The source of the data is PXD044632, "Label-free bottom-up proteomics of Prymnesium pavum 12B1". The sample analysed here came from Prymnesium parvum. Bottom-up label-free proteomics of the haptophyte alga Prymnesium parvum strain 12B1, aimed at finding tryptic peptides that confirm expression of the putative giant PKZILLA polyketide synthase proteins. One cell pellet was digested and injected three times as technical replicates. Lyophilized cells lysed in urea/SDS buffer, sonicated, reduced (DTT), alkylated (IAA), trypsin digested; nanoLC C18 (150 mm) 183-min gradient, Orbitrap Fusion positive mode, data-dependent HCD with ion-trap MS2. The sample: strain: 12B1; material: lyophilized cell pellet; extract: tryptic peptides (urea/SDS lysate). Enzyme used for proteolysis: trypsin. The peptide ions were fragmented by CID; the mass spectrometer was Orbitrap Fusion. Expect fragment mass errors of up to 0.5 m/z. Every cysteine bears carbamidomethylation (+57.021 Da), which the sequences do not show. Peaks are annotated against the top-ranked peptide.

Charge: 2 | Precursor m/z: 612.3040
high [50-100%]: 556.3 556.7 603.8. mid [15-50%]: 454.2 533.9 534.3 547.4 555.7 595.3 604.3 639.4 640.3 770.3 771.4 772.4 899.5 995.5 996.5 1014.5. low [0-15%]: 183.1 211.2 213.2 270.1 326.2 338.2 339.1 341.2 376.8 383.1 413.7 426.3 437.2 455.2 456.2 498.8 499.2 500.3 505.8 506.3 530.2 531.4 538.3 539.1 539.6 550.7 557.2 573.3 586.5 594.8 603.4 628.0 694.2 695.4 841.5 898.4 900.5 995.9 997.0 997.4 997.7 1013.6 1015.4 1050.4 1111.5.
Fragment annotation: 338.2 y2 +YR, 538.3 y4 +TV, 639.4 y5 +T, 770.3 y6 +M, 841.5 y7 +A, 898.4 y8 +G, 1013.6 y9 +D, 556.3 y10++ +P, 211.2 b2 +LP, 326.2 b3 +D, 383.1 b4 +G, 454.2 b5 +A, 376.8 y6-H2O++, 995.5 y9-H2O, 996.5 y9-NH3, 183.1 a2, 426.3 a5, 603.4 prec-H2O++
Peptide: LPDGAMTTVYR, probability 0.99
PTMs: none
Calculated mass: 1222.6016 Da
Bond coverage: 8 of 10
From protein: Probable threonine--tRNA ligase, cytoplasmic (AB1Y20_004623, A0AB34IZL9)
Protein's organism: Prymnesium parvum
Precursor neutral mass: 1222.593 Da
Stretches of unproven order: T8-V9, Y10-R11